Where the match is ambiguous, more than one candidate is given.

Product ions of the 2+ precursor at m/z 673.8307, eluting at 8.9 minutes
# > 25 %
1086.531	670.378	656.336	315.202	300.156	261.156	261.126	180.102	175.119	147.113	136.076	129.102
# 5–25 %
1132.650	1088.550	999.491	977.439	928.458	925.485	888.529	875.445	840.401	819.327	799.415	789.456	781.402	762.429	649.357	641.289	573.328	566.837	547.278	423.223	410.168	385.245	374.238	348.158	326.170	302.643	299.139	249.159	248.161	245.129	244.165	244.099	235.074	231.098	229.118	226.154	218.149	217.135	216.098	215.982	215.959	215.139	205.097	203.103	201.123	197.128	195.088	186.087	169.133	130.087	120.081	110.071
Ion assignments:
y1-H2O	129.102
y1-NH3	130.087
y1	147.113
b2-CH4SO	197.128
y2	248.161
b2	261.126
int. PEV	326.170
b3	348.158
int. PPEV	423.223
y5	573.328
y6	670.378
y7-H2O	781.402
y7	799.415
y8	928.458
y9	999.491
y10	1086.531
Ranked matches: {"IM[Oxidation]SAEEPPEVTK": "99%"}
PTMs: oxidation on M2
Theoretical neutral mass: 1345.6435 Da
Mass error: +2.5 ppm
Intensity explained: 33%
Bonds covered: 8 of 11
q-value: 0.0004
Organism: Brachypodium distachyon
Order taken from the database: I1-M2, P8-V10

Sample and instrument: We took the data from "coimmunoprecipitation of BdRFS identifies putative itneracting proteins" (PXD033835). Species: Brachypodium distachyon. Proteolysis was carried out with trypsin. Setup: Q Exactive HF, HCD.